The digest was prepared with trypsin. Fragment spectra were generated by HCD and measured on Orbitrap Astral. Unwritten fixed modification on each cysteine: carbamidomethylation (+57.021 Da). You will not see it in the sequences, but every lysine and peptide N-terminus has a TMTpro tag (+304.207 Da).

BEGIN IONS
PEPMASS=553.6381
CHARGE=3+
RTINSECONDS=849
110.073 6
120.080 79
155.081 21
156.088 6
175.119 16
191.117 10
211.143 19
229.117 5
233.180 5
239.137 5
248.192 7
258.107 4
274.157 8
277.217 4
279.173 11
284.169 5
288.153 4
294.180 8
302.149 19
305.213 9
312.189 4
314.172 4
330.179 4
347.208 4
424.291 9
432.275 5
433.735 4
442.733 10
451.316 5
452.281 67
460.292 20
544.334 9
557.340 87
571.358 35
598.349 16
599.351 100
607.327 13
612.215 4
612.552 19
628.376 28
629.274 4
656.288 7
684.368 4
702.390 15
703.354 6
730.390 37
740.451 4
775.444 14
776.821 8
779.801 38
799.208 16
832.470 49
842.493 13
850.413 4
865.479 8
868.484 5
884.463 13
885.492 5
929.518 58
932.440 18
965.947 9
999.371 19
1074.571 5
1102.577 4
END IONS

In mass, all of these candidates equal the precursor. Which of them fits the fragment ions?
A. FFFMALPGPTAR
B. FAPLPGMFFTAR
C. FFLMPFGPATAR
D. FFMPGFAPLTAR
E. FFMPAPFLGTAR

D: FFMPGFAPLTAR.

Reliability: very strong, 99%
Explained peaks:
immonium F 120.080
int PG 155.081
y1 175.119
int PL 211.143
y5++ 279.173
int PLT-H2O 294.180
int PGF 302.149
cleaved tag 305.213
int PLT 312.189
y3-NH3 330.179
a1 424.291
b1 452.281
y4 460.292
y5 557.340
a2 571.358
b2 599.351
y6 628.376
a3 702.390
b3 730.390
y7 775.444
y8 832.470
b5 884.463
y9 929.518
a7 1074.571
b7 1102.577